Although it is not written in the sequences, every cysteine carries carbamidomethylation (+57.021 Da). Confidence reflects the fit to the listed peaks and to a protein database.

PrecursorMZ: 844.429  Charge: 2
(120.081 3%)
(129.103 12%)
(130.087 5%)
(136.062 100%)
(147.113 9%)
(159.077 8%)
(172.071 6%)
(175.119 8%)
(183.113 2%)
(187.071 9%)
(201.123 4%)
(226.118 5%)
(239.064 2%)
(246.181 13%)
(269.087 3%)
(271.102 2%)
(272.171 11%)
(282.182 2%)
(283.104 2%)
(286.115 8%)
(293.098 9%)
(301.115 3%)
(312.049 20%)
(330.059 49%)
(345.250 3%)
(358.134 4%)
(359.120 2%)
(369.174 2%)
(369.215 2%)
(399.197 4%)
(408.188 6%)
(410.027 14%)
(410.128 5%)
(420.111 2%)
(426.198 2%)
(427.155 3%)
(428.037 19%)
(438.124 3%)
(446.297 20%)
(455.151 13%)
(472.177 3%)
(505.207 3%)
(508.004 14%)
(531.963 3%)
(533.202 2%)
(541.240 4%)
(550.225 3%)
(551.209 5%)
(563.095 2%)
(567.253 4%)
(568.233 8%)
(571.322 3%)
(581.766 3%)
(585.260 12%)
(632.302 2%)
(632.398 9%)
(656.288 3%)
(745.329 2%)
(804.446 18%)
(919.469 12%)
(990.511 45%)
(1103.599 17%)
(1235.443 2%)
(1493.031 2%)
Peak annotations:
129.103	y1-H2O
130.087	y1-NH3
147.113	y1
159.077	a2
187.071	b2
246.181	y2
283.104	b3-H2O
286.115	int NGN
301.115	b3
345.250	y3
358.134	b4
359.120	int ADGD
399.197	int NGNL
446.297	y4
455.151	b5-NH3
472.177	b5
567.253	b6-H2O
568.233	b6-NH3
585.260	b6
632.398	y6
804.446	y8
919.469	y9
990.511	y10
1103.599	y11
Sequence: DANGNLLADGDSVTVVK [very high]
Molecular formula: C70H118N20O28 | Calculated mass: 1686.8424 Da | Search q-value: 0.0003 | Order not fixed by the main ion series: D1-A2, G10-D11, S12-V13

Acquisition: Proteins were proteolysed with trypsin.